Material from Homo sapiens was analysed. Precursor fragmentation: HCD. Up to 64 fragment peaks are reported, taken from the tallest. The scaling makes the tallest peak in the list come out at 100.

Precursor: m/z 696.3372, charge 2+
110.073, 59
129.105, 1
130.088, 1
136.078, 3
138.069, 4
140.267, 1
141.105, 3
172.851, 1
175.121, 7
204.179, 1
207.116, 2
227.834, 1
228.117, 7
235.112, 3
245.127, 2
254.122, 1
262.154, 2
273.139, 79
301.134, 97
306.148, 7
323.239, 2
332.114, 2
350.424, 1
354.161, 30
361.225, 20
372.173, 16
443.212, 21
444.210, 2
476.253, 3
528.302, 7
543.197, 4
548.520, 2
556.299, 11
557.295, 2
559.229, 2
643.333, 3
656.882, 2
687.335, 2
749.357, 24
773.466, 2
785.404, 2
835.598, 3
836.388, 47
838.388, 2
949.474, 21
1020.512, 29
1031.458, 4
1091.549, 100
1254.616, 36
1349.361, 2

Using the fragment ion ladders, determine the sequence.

The neutral mass calculated from the precursor m/z 696.3372 and charge 2+ is 1390.660 Da.

y series, read from the C-terminus, beginning at water plus a proton (19.018):
y1 175.121: +156.103 = R
y2 262.154: +87.033 = S
y3 361.225: +99.071 = V
y4 476.253: +115.028 = D
y? 749.357: +273.104 = possibly C(+57.02) + L/I, or S + W
y? 836.388: +87.031 = S
y? 949.474: +113.086 = L/I
y? 1020.512: +71.038 = A
y? 1091.549: +71.037 = A
y? 1254.616: +163.067 = Y
Step from the final y ion to the whole peptide (MH+): 137.05 = H

Reading from the N-terminal end, the b series starts at a proton (1.007):
b2 301.134: +300.127 = possibly H + Y, or N + W
b3 372.173: +71.039 = A
b4 443.212: +71.039 = A
b5 556.299: +113.087 = L/I
b6 643.333: +87.034 = S
b? 1031.458: +388.125 = an unread stretch
From the last b ion up to MH+ less water: 342.20 = possibly R + W

Together the steps give HYAALS[gap 273.104]DVSR, with each open stretch written as its mass. L stands for leucine or isoleucine, which have the same mass.

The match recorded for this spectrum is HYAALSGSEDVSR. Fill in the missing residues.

GSE accounts for the 273.104 gap (calc. 273.096).
Its calculated mass is 1390.648 Da, and the precursor gives 1390.660.

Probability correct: 99%
Ion assignments: 175.121 is y1; 262.154 is y2; 361.225 is y3; 476.253 is y4; 749.357 is y7; 836.388 is y8; 949.474 is y9; 1020.512 is y10; 1091.549 is y11; 1254.616 is y12; 301.134 is b2; 372.173 is b3; 443.212 is b4; 556.299 is b5; 643.333 is b6; 1031.458 is b10; 245.127 is y2-NH3; 354.161 is b3-H2O; 273.139 is a2; 528.302 is a5; 687.335 is prec-H2O++; 207.116 is internal-YA-CO; 235.112 is internal-YA; 306.148 is internal-YAA; 332.114 is internal-SED; 110.073 is imm(H); 136.078 is imm(Y)